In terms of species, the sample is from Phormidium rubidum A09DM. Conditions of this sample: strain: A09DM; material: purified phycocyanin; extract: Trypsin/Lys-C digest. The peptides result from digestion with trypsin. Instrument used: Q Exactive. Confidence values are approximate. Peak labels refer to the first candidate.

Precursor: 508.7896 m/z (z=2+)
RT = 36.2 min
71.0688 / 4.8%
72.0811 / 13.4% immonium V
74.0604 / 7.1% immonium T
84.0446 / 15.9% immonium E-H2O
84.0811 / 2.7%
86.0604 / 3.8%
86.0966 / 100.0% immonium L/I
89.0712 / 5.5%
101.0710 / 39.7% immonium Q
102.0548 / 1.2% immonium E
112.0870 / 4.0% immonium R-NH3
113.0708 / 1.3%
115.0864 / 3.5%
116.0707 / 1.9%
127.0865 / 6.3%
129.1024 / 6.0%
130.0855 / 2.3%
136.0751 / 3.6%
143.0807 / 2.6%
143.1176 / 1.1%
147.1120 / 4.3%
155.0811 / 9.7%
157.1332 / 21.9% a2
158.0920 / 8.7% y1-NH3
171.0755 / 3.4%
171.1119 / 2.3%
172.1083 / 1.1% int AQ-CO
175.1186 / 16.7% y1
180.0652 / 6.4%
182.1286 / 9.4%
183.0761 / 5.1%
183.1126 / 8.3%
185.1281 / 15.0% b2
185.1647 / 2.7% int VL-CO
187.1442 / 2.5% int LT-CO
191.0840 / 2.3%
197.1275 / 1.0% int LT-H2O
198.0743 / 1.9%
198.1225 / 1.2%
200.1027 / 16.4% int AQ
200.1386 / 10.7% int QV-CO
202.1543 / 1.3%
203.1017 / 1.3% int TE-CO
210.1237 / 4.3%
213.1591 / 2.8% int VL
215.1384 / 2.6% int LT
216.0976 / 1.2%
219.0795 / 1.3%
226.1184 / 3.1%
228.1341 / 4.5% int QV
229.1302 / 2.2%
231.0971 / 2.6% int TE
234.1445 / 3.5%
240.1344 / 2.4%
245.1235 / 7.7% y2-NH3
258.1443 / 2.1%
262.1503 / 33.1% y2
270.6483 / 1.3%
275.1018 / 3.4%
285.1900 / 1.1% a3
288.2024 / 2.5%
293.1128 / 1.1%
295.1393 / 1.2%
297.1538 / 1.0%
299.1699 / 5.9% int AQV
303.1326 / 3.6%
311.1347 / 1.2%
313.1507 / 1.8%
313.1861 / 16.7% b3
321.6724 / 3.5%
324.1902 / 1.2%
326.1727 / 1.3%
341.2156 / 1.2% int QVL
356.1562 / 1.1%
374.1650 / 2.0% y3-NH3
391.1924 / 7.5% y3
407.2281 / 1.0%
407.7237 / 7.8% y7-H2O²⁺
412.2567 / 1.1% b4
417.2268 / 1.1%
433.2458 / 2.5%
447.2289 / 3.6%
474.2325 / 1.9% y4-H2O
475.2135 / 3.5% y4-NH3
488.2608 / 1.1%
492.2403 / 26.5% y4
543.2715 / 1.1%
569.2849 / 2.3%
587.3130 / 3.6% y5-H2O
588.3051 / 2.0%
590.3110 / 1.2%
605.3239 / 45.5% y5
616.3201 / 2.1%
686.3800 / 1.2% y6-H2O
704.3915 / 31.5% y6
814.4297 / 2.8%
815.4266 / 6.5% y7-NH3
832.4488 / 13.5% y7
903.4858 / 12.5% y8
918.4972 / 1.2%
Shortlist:
1. IAQVLTESR (prob. 99%)
PTMs: none
Precursor error: -1.5 ppm
Matched intensity: 76%
Bonds covered: 8 of 8
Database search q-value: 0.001
Neutral mass: 1015.565 Da
Stretches of unproven order: none